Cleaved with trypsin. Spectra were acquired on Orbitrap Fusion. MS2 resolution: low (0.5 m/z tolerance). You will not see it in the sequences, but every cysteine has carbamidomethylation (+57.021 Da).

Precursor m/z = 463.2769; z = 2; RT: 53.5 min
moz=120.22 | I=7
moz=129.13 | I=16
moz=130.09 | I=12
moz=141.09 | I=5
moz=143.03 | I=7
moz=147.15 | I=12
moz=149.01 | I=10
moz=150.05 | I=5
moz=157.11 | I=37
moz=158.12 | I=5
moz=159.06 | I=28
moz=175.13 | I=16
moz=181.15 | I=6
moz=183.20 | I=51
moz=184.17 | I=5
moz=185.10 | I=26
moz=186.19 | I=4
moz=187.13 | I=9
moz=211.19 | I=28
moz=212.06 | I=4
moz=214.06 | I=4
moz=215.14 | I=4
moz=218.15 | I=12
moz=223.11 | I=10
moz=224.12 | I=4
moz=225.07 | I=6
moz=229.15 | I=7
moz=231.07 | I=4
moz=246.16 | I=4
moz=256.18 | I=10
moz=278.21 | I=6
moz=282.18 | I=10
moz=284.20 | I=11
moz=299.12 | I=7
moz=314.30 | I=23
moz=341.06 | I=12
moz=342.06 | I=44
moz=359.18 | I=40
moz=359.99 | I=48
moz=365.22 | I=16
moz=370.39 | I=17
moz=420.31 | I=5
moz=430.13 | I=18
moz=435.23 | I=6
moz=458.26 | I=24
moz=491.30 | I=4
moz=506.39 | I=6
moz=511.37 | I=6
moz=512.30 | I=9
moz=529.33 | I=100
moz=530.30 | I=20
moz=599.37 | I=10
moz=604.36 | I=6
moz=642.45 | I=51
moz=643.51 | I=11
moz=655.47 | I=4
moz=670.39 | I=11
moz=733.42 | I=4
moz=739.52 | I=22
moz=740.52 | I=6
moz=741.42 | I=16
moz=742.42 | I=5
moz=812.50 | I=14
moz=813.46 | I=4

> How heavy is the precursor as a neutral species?
First m/z − 1.00728, then × 2: 924.539 Da.

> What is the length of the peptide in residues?
Peptide length = 9 residues.

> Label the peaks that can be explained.
- y1-18, 157.11
- a2, 159.06
- y1, 175.13
- b2, 187.13
- y2-17, 229.15
- y2, 246.16
- a3, 256.18
- b3, 284.20
- y3, 359.18
- y7^2+, 370.39
- y4, 458.26
- y5-18, 511.37
- y5-17, 512.30
- y5, 529.33
- y5 isotope, 530.30
- y6, 642.45
- y6 isotope, 643.51
- b8-18, 733.42
- y7, 739.52
- y7 isotope, 740.52

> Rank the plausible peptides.
DAPLAVIAR
Match probability: 0.99

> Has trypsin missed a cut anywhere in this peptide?
There are none.

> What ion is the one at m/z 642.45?
The ion y6 gives the peak at m/z 642.45; it corresponds to the last 6 residues (LAVIAR), charge 1+.

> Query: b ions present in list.
b2 and b3.

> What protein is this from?
Methyltransferase type 11 (MSMEI_4202, I7GD84), residues 141 to 149.